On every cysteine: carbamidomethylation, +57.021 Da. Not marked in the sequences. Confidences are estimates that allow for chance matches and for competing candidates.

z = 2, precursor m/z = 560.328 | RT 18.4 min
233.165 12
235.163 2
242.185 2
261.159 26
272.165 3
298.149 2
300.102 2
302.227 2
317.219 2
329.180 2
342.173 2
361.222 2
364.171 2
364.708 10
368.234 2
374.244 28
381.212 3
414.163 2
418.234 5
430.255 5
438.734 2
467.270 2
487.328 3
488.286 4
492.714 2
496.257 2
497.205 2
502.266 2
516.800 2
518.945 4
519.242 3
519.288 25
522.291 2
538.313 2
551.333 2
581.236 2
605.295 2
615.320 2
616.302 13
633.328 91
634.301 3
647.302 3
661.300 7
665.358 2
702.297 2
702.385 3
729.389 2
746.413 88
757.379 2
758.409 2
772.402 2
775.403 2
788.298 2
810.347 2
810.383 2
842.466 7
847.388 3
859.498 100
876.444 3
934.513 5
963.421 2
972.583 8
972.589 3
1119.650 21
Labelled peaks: a2 (233.165), b2 (261.159), internal INT (329.180), y3 (361.222), y7-H2O++ (364.708), b3 (374.244), y4 (418.234), y8++ (430.255), b4 (487.328), y5-NH3 (502.266), y5 (519.288), precursor-H2O++ (551.333), y6-H2O (615.320), y6-NH3 (616.302), y6 (633.328), y7-NH3 (729.389), y7 (746.413), y8-NH3 (842.466), y8 (859.498), y9 (972.583), precursor (1119.650)
Matches:
1. FILINTGSVR, 99%
Modifications: none; Matched intensity: 81%; Bond coverage: 7 of 9; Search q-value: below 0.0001; Protein: Uncharacterized protein YHR202W (YHR202W, P38887); Residues: 414-423; Observed mass: 1118.641 Da

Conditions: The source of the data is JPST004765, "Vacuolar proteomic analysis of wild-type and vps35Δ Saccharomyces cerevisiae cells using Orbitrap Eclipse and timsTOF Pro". The analysed material came from Saccharomyces cerevisiae. Conditions of this sample: strain: BY4741; material: isolated vacuoles; genotype: wild type; time: stationary phase. The proteins were cleaved with trypsin.